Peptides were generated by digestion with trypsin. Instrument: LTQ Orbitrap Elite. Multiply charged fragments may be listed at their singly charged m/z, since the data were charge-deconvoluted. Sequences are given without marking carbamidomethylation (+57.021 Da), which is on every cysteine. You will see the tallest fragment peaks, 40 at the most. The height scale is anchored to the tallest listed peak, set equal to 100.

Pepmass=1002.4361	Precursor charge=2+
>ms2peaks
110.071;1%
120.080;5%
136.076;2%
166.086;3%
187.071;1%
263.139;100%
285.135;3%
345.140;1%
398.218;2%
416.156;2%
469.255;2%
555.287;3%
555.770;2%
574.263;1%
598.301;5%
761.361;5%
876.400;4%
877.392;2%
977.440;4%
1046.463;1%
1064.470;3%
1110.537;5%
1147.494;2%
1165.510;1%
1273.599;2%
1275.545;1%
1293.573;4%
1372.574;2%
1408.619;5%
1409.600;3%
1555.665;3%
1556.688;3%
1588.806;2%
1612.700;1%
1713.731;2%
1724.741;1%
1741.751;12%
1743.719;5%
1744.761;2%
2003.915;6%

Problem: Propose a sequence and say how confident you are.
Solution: HFIAEYDTSTQDFGEPF
Chance of being right: 99%

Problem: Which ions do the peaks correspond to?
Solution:
y2	263.139
b15	1741.751
b5	598.301
b12	1408.619
b6	761.361
immonium F	120.080
b11	1293.573
b7	876.400
b8	977.440
b2	285.135
y1	166.086
b9	1064.470
b13	1555.665
a15	1713.731
b3	398.218
b4	469.255
immonium Y	136.076
b10-H2O	1147.494
b9-H2O	1046.463
immonium H	110.071
b10	1165.510
b14	1612.700
b11-H2O	1275.545
b10-H2O++	574.263
TQD internal	345.140
GE internal	187.071

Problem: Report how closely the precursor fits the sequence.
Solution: m/z (calc) = 1002.4365; error = -0.4 ppm.